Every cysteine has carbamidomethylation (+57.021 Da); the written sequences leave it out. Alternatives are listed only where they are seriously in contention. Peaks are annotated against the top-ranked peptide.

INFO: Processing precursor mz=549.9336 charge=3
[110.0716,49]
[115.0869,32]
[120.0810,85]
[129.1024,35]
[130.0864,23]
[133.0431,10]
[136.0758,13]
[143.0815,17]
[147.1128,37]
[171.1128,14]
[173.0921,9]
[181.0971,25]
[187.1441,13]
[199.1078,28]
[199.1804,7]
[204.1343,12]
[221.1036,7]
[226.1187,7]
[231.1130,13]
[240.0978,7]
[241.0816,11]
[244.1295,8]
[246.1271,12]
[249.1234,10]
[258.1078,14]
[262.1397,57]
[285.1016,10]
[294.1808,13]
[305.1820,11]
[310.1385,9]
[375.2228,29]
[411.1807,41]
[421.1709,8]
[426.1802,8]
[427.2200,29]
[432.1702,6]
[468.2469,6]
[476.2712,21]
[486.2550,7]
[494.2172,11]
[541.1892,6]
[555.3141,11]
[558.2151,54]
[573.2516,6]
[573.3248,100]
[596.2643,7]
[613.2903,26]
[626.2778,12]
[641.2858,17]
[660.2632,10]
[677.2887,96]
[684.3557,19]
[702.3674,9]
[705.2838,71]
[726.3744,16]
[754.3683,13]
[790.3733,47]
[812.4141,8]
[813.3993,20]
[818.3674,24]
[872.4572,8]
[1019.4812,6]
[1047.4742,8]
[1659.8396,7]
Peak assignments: y1 (147.11) | y2 (262.14) | y3 (375.22) | y4 (476.27) | y5 (573.32) | y6 (702.37) | b3 (411.18) | b4 (558.22) | b5 (705.28) | b6 (818.37) | y1-H2O (129.10) | y1-NH3 (130.09) | y2-H2O (244.13) | y5-H2O (555.31) | y6-H2O (684.36) | y7-H2O (812.41) | y7-NH3 (813.40) | b4-CH4SO (494.22) | b5-CH4SO (641.29) | b6-CH4SO (754.37) | a1 (133.04) | a2 (246.13) | a5 (677.29) | a6 (790.37) | internal-PT-CO (171.11) | internal-PT-H2O (181.10) | internal-PT (199.11) | internal-QE-H2O (240.10) | internal-QE (258.11) | internal-HM[Oxidation] (285.10) | internal-PTID (427.22) | internal-HM[Oxidation]F (432.17) | internal-LQEP (468.25) | imm(H) (110.07) | imm(F) (120.08)
Putative IDs:
1. CLHM[Oxidation]FLQEPTIDK (prob. 0.99)
Elemental formula: C72H114N18O22S2
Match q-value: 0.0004

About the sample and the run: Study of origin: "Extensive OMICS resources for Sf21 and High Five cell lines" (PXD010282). Organisms in this study: Spodoptera frugiperda and Trichoplusia ni. Recorded for this sample: strain: Sf21; material: cells; extract: tryptic peptides, high pH reversed-phase prefractionated; method: MaxQuant Andromeda peak list, HCD FTMS. Digested with trypsin. These are deconvoluted peaks, so an ion of higher charge, the precursor included, can appear at its 1+ m/z.